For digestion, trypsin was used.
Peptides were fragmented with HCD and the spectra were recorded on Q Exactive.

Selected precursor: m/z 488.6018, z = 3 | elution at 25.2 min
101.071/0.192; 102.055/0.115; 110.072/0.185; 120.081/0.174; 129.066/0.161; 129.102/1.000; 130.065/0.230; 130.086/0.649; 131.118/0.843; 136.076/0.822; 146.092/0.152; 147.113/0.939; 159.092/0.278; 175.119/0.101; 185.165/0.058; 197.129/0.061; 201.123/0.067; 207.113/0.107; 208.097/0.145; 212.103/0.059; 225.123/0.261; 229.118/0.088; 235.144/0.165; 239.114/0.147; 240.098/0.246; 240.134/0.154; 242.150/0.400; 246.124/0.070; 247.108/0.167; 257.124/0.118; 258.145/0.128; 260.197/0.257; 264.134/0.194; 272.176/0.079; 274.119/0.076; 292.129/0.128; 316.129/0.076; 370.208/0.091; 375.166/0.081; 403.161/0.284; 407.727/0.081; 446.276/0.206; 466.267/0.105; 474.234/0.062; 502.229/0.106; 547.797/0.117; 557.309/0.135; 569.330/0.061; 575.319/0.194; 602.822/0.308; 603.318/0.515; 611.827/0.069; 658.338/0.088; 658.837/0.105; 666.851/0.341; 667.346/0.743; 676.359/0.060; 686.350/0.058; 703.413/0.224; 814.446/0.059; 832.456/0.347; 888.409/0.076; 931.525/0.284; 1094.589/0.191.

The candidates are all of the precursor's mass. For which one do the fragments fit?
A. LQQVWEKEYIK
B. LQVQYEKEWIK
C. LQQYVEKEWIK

C (LQQYVEKEWIK). Series b and y, matched ions: 7 for A, 8 for B and 13 for C.

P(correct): 0.99
Matched peaks: 101.071 [immonium Q], 102.055 [immonium E], 129.102 [y1-H2O], 130.086 [y1-NH3], 136.076 [immonium Y], 147.113 [y1], 159.092 [immonium W], 201.123 [int VE-CO], 225.123 [b2-NH3], 229.118 [int VE], 240.134 [int EK-H2O], 242.150 [b2], 257.124 [int QQ], 258.145 [int EK], 260.197 [y2], 264.134 [int QY-CO], 292.129 [int QY], 316.129 [int EW], 370.208 [b3], 407.727 [y6-H2O²⁺], 446.276 [y3], 466.267 [y7²⁺], 547.797 [y8²⁺], 557.309 [y4-H2O], 575.319 [y4], 602.822 [y9-H2O²⁺], 603.318 [y9-NH3²⁺], 611.827 [y9²⁺], 666.851 [y10-H2O²⁺], 667.346 [y10-NH3²⁺], 703.413 [y5], 814.446 [y6-H2O], 832.456 [y6], 931.525 [y7], 1094.589 [y8]